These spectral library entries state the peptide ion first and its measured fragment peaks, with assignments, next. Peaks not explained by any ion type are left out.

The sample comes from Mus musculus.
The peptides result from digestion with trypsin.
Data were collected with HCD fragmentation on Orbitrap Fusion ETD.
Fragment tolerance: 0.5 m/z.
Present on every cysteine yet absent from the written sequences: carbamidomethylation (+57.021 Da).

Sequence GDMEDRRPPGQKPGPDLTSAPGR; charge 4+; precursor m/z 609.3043
175.2 9 y1
312.2 9 y3-17
329.3 27 y3
400.3 19 y4
487.4 62 y5
488.4 15 y5 isotope
579.0 100 b16^3
588.4 62 y6
589.3 19 y6 isotope
598.6 13 y12^2
605.2 76 precursor-18^4
616.7 35 b17^3
684.5 19 b12^2 or y7-17
701.4 27 y7
702.5 14 y7 isotope
761.6 27 b14^2
788.1 13 y16^2
867.7 27 b16^2
924.3 9 b17^2
ID confidence: 0.99